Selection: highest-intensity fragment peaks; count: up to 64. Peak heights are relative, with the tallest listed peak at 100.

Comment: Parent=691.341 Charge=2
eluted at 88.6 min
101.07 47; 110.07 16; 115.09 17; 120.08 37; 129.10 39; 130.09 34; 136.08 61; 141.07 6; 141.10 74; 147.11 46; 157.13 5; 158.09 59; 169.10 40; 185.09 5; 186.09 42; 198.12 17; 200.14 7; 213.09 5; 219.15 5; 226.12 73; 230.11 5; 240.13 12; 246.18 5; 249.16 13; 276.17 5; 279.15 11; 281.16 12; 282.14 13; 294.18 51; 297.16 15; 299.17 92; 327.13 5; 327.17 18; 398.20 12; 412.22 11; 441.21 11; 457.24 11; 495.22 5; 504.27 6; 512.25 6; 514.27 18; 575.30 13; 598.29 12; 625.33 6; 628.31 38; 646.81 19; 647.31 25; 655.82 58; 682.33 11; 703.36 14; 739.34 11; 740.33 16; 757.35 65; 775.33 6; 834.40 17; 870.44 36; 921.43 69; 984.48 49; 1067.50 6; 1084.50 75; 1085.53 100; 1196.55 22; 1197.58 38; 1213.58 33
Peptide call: APQTNIENGYFK
Est. probability: 99%
Modifications: none | Explained intensity: 65% | From protein: Bifunctional protein GlmU (glmU, O25393) | Protein positions: 417-428 | Protein's organism: Helicobacter pylori | Precursor neutral mass: 1380.667 Da | Residues whose order the peaks leave open: N8-G9
Annotation: immonium Q at 101.07 | immonium F at 120.08 | y1-H2O at 129.10 | y1-NH3 at 130.09 | immonium Y at 136.08 | a2 at 141.10 | y1 at 147.11 | b2 at 169.10 | internal PQ-CO at 198.12 | internal PQ at 226.12 | internal QT at 230.11 | y2-H2O at 276.17 | b3-H2O at 279.15 | y2 at 294.18 | b3 at 297.16 | internal PQT at 327.17 | b4 at 398.20 | y3 at 457.24 | b5-NH3 at 495.22 | b5 at 512.25 | y10-H2O++ at 598.29 | b6 at 625.33 | y5 at 628.31 | y11-H2O++ at 646.81 | y11-NH3++ at 647.31 | y11++ at 655.82 | p-H2O++ at 682.33 | y6-H2O at 739.34 | y6-NH3 at 740.33 | y6 at 757.35 | y7 at 870.44 | y8 at 984.48 | y9 at 1085.53 | y10-NH3 at 1196.55 | y10 at 1213.58
Another precursor seems to contribute: NALYSMQAEEVK (2+, m/z 691.83): b2 at 186.09 | y2 at 246.18 | b3 at 299.17 | y4 at 504.27 | y5 at 575.30 | y6 at 703.36 | y8 at 921.43 | y9 at 1084.50 | y10 at 1197.58

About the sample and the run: Sample conditions: organism: Helicobacter pylori. The digestion used trypsin.